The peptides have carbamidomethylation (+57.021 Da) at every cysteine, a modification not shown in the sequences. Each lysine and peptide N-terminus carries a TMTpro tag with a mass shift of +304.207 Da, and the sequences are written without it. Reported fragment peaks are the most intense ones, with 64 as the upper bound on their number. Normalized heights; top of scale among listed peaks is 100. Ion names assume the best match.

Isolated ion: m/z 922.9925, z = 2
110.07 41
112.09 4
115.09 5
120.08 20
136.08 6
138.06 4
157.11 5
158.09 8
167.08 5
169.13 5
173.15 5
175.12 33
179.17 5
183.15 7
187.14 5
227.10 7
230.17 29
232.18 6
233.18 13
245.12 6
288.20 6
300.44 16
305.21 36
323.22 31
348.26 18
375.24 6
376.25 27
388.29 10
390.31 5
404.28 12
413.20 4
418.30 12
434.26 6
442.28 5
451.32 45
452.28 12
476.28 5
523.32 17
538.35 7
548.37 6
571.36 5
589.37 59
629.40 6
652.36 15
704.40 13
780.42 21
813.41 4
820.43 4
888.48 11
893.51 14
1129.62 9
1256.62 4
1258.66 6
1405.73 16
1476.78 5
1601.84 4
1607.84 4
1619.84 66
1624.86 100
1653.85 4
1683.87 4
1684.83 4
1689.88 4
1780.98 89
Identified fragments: 589.37: y5 | 305.21: whole tag | 175.12: y1 | 376.25: b1 | 780.42: b4 | 120.08: imm F | 348.26: a1 | 523.32: b2 | 1405.73: y12-64 | 652.36: b3 | 893.51: b5 | 704.40: y6 | 888.48: y8-64 | 1129.62: y10-64 | 158.09: y1-17 | 245.12: y2-17 | 1258.66: y11-64 | 375.24: y3 | 571.36: y5-18 | 157.11: y1-18 | 476.28: y4 | 112.09: imm R-17 | 1256.62: b8 | 1653.85: b12-17
First choice: AFEQLM(+15.99)TDLTLSR [almost certain, 99%]
Molecular formula: C74[13C]7H134N18[15N]2O26S
Precursor mass error: +1.6 ppm
Intensity explained: 37%
Bond coverage: 10 of 12
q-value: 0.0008
Protein: CREB-regulated transcription coactivator 3 (CRTC3, Q6UUV7)
Position in protein: 32-44
Species: Homo sapiens
Order not shown by the fragments: M6-T7, L11-S12

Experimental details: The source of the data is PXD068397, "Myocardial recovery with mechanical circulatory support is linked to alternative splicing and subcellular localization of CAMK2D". Derived from Homo sapiens. The protease here was trypsin. Tandem mass spectra were obtained on Q Exactive HF-X. Note that fragments of known charge are reported as if singly charged.